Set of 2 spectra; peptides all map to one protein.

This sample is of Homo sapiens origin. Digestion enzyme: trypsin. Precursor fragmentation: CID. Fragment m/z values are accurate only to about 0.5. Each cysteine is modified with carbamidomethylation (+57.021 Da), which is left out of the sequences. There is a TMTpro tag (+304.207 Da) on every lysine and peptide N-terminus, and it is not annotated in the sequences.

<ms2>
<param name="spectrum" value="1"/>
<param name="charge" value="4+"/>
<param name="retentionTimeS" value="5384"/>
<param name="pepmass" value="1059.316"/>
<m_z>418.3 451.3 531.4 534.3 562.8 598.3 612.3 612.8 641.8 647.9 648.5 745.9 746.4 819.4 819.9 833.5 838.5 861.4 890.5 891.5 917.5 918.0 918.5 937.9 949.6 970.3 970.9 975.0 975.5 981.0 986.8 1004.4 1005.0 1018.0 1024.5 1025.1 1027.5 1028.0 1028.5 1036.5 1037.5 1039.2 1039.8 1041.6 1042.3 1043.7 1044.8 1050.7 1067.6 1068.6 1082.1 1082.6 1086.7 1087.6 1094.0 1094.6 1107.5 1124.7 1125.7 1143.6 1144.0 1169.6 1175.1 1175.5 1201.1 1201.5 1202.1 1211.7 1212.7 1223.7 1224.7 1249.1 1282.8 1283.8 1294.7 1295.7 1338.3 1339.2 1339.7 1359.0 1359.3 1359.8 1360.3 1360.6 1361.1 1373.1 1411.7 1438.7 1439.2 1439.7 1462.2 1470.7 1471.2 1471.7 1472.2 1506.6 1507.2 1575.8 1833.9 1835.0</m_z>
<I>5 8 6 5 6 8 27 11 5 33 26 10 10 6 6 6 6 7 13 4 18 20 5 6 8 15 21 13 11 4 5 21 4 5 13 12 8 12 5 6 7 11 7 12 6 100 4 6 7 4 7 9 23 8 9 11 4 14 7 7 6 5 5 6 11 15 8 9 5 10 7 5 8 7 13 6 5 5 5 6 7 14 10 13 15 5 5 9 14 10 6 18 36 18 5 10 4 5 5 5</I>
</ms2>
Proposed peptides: {"LLSQSGPVHAPVFTM(+15.99)SVDVDGTTYEASGPSKK": "confident"}
Assigned peaks: y1 (451.3); y4 (1067.6); y4^2 (534.3); y5 (1124.7); y6 (1211.7); y7 (1282.8); y7^2 (641.8); y10^2 (838.5); y12^2 (918.0); y14^2 (1024.5); y15^2 (1082.1); y17^2 (1175.1); y22^2 (1471.2); y23^2 (1506.6); b1 (418.3); b2 (531.4); b5 (833.5); b6 (890.5); b8 (1086.7); b9 (1223.7); b9^2 (612.3); b10 (1294.7); b10^2 (647.9); b12^2 (745.9); b13^2 (819.4); b17^2 (1036.5); b18^2 (1094.6); b19^2 (1143.6); b20^2 (1201.5); y4-17 (1050.7); y13^2 or y22-18^3 (975.0); b17-17^2 or b17-18^2 (1028.0); b6+i (891.5); b8+i (1087.6); y5+i (1125.7); y6+i (1212.7); b9+i (1224.7); y7+i (1283.8); b10+i (1295.7)

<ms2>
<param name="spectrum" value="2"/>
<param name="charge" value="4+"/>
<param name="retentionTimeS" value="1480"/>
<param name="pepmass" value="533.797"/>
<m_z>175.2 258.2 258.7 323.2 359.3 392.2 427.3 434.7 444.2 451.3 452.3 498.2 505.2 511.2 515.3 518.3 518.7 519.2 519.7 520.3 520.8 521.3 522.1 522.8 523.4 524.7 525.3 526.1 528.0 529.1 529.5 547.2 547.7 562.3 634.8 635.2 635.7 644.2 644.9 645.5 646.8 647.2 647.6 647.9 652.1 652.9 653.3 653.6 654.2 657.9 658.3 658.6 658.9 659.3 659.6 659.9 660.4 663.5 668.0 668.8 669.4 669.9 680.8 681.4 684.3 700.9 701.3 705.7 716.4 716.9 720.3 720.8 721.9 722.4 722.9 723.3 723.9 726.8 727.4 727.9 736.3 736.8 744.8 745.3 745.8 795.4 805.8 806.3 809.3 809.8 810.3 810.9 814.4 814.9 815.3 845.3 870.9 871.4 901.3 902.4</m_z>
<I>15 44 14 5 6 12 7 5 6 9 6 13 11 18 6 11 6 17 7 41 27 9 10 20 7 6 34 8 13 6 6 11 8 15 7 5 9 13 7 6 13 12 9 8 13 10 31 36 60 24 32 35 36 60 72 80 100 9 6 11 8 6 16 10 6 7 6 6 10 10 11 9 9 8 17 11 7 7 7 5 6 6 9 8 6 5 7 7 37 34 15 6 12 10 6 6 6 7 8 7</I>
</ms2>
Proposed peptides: {"SIGTCNRPLGAGEALRR": "confident"}
Assigned peaks: y1 (175.2); y3 (444.2); y4 (515.3); y4^2 (258.2); y5 (644.2); y6 (701.3); y10^2 (520.3); y15^2 (814.4); b1 (392.2); b2 (505.2); b3 (562.3); b4 (663.5); b10^2 (680.8); b11^2 (716.9); b12^2 (744.8); b13^2 (809.3); b16^3 (653.6); b4-18 (645.5)

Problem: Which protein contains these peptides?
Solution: Spermatid perinuclear RNA-binding protein (STRBP, Q96SI9).

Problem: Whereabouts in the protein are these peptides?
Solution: SIGTCNRPLGAGEALRR (250-266), LLSQSGPVHAPVFTMSVDVDGTTYEASGPSKK (406-437).

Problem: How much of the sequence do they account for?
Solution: 49 of the 672 residues, or 7%.